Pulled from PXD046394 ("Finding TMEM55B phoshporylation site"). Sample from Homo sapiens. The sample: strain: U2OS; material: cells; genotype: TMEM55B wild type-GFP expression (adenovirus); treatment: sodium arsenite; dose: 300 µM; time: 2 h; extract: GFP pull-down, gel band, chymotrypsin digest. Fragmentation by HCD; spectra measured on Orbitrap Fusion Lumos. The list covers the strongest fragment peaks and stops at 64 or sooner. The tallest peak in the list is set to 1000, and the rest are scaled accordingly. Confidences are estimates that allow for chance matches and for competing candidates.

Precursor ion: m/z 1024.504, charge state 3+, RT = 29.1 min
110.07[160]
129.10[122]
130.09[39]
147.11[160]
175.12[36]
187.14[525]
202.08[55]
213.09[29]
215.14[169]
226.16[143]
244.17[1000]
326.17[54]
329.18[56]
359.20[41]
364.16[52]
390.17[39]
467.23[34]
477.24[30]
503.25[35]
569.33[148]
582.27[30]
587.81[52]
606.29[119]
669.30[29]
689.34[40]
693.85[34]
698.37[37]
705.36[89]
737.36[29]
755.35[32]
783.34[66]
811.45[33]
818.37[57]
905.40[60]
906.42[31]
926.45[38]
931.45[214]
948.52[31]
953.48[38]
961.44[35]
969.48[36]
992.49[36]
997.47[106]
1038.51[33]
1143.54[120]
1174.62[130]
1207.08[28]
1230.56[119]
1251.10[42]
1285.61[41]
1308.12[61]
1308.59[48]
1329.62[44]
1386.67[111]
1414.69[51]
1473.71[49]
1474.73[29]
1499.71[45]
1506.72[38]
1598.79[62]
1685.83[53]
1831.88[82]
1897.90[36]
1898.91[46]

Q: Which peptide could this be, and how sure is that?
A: TLNSSAASQHPEYLVSPDPEHLEPIDPK
Posterior probability: 99%

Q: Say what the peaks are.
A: 110.07 -> Imm-H; 129.10 -> y1-H2O; 130.09 -> y1-NH3; 147.11 -> y1; 187.14 -> a2; 202.08 -> internal NS; 213.09 -> internal PD; 215.14 -> b2; 226.16 -> y2-H2O; 244.17 -> y2; 326.17 -> internal PID; 329.18 -> b3; 359.20 -> y3; 364.16 -> internal HPE; 390.17 -> internal PEY; 477.24 -> internal PEHL; 503.25 -> b5; 569.33 -> y5; 587.81 -> y10 2+; 606.29 -> internal PEHLE; 693.85 -> y12 2+; 698.37 -> y6; 737.36 -> y13 2+; 811.45 -> y7; 948.52 -> y8; 969.48 -> a10; 997.47 -> b10; 1174.62 -> y10; 1386.67 -> y12; 1414.69 -> b26 2+; 1473.71 -> y13; 1499.71 -> b14; 1598.79 -> b15; 1685.83 -> b16; 1831.88 -> y16-NH3; 1897.90 -> b18; 1898.91 -> b18 M+1

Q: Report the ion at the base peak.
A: m/z 244.17 is y2: the last 2 residues (PK), charge 1+.

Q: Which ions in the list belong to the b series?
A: b2, b3, b5, b10, b14, b15, b16, b18 and b26.